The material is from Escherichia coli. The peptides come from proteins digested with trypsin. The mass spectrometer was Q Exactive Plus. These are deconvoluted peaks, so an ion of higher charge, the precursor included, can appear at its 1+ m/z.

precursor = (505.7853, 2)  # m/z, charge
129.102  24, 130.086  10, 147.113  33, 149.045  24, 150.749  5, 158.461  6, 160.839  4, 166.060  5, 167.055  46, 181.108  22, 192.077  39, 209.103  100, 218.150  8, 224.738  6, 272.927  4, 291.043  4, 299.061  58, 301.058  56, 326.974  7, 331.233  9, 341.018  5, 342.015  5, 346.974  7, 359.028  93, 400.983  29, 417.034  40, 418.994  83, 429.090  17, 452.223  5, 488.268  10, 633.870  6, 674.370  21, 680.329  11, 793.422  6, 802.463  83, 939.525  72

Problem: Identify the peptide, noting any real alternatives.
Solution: AHKDLDLAK
Confidence: 99%

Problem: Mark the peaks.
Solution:
129.102 y(1)-H2O
130.086 y(1)-NH3
147.113 y(1)
181.108 a(2)
209.103 b(2)
218.150 y(2)
331.233 y(3)
452.223 b(4)
674.370 y(6)
680.329 b(6)
793.422 b(7)
802.463 y(7)
939.525 y(8)

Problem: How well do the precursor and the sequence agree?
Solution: Since the calculated m/z is 505.7851, the error works out to +0.4 ppm.

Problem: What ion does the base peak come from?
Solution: The annotation at m/z 209.103 is b(2), which stands for the first 2 residues (AH), charge 1+.

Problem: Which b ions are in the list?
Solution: b2, b4, b6 and b7.

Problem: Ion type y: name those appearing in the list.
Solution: y1, y2, y3, y6, y7 and y8.